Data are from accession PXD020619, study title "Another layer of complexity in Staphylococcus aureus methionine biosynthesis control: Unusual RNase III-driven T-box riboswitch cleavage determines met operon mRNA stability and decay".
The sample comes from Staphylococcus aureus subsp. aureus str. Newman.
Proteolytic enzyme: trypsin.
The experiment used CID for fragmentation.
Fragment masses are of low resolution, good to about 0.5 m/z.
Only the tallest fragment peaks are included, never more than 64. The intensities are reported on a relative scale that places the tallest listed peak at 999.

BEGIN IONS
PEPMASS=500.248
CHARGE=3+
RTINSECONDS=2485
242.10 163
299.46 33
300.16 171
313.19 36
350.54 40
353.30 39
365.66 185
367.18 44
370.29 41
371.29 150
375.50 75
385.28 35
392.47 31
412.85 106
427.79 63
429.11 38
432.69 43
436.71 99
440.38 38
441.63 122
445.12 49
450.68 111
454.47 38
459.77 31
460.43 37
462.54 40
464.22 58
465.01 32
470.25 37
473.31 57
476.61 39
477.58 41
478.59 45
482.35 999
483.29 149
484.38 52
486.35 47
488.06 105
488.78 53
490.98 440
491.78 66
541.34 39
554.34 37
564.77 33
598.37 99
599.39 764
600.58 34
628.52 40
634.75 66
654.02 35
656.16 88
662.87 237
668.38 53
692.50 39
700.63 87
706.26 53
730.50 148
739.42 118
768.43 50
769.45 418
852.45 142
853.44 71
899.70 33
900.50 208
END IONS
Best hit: SSEK[Label:13C(6)15N(2)]TDLMVEESK[Label:13C(6)15N(2)]
Posterior probability: 99%
Modified residues: a heavy SILAC label on K4 and a heavy SILAC label on K13
Calculated mass: 1497.7203 Da
Intensity explained: 41%
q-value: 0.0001
Protein match: 6-phosphogluconate dehydrogenase, decarboxylating (gnd, Q931R3)
Position in protein: 34-46
Organism: Staphylococcus aureus
Measured neutral mass: 1497.722 Da
What each peak is: 242.10 y2, 300.16 y5++, 353.30 y3-H2O, 365.66 y6++, 371.29 y3, 385.28 b7++, 440.38 b4, 450.68 b8++, 541.34 b5, 598.37 y10++, 599.39 y5, 600.58 y5 M+1, 662.87 y11++, 730.50 y6, 769.45 b7, 900.50 b8